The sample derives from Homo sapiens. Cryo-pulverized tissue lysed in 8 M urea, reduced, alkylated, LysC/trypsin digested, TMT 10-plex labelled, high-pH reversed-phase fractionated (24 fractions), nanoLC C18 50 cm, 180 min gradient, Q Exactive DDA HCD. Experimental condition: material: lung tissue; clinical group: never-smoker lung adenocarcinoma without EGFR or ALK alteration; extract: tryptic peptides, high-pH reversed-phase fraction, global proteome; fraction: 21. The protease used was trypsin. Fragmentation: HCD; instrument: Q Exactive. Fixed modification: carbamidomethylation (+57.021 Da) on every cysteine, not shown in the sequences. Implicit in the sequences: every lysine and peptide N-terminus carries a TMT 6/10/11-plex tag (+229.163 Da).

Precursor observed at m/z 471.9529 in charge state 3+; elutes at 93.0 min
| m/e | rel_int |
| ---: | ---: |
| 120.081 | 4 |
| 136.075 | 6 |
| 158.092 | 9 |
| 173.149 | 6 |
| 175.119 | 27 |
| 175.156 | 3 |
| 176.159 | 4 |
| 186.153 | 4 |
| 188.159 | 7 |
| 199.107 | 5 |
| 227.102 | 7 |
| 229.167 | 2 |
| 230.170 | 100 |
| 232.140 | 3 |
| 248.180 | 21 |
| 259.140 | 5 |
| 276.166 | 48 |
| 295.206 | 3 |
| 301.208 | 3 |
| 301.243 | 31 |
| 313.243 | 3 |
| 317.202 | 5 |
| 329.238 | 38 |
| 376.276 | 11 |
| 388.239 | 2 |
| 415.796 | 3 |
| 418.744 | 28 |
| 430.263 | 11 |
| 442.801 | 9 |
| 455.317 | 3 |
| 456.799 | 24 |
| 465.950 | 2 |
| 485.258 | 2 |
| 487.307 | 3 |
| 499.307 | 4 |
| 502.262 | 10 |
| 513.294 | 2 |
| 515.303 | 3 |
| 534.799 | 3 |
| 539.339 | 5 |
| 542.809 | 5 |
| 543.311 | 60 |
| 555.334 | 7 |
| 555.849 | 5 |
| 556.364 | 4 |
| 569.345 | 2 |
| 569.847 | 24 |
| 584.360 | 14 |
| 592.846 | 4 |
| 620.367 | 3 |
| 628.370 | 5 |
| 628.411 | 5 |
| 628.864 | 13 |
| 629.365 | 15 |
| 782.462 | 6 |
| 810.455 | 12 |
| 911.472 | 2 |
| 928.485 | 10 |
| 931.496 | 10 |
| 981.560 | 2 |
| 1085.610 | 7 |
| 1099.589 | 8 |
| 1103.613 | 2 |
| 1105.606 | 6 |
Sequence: VPEKPETR, 0.99
Mods: only the fixed ones
Elemental formula: C57[13C]8H110N14[15N]2O18
Calculated monoisotopic mass: 1412.8393 Da
Backbone bonds with an ion: 5 of 7
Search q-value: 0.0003
Source protein: Spliceosome associated factor 3, U4/U6 recycling protein (SART3, Q15020)
Residues: 883-890
Taxon: Homo sapiens
Order not fixed by the main ion series: P2-E3, P5-E6
Assigned peaks:
y1	175.119
y2	276.166
y4	502.262
y5 2+	430.263
y7	1085.610
y7 2+	543.311
b1	329.238
b3	555.334
b4 2+	456.799
b6 2+	569.847
b7 2+	620.367
y1-NH3	158.092
y2-NH3	259.140
y7-NH3 2+	534.799
a1	301.243
prec-H2O 3+	465.950
PE-CO internal	199.107
PE internal	227.102
KP internal	455.317
EK internal	487.307
PEK internal	584.360
PEKPE internal	810.455
intact tag	230.170